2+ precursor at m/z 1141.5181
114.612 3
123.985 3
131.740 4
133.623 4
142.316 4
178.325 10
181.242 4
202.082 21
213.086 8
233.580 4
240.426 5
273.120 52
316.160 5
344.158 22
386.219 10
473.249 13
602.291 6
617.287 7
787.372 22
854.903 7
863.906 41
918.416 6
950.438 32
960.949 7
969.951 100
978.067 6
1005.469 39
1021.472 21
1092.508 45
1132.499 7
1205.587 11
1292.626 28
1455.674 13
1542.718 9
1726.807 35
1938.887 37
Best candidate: SNAAPDPSSYSIAAYGQESPNR (confidence 99%)
Formula: C96H144N28O37
Bond coverage: 15 of 21
Residues whose order the peaks leave open: S1-N2, P5-D6, P7-S8, G16-Q17, P20-R22
Peaks accounted for:
mz,ion
386.22,y3
473.25,y4
602.29,y5
787.37,y7
950.44,y8
1021.47,y9
1092.51,y10
1205.59,y11
1292.63,y12
1455.67,y13
1542.72,y14
1726.81,y16
863.91,y16²⁺
1938.89,y18
969.95,y18²⁺
1005.47,y19²⁺
202.08,b2
273.12,b3
344.16,b4
854.90,y16-H2O²⁺
960.95,y18-H2O²⁺
316.16,a4
213.09,int PD

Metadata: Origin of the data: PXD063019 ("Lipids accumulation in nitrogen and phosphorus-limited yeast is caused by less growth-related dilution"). The study covers Yarrowia lipolytica and Rhodotorula toruloides. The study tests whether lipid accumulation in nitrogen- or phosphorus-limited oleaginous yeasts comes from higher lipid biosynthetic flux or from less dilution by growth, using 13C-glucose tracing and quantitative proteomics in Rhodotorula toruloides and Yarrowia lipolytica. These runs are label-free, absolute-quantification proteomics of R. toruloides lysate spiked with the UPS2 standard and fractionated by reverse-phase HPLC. The sample: strain: IFO0880; material: cells; method: label-free data-dependent acquisition, Orbitrap Fusion Lumos. Protein digestion was performed with trypsin. Fragmented using HCD.